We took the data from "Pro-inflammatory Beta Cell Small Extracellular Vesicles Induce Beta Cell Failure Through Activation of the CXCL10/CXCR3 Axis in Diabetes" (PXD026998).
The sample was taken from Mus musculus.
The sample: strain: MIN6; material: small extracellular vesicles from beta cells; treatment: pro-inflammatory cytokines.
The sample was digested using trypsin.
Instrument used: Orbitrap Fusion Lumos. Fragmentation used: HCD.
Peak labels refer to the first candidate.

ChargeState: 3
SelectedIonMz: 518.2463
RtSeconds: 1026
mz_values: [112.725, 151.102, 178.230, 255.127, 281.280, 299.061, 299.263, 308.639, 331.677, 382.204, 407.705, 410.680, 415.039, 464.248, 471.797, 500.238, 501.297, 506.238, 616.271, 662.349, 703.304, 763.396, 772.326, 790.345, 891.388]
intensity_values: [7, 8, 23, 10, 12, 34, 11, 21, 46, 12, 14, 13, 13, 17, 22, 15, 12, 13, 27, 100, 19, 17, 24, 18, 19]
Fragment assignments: {"464.248": "y4", "662.349": "y6", "331.677": "y6(2+)", "763.396": "y7", "382.204": "y7(2+)", "616.271": "b6", "308.639": "b6(2+)", "703.304": "b7", "790.345": "b8", "891.388": "b9", "772.326": "b8-H2O"}
Peptide: RDSEAGSSTPTTSTR, 90%
Modified residues: none
Molecular formula: C59H101N21O28
Calculated monoisotopic mass: 1551.7125 Da
Precursor error: +2.9 ppm
Neutral mass: 1551.717 Da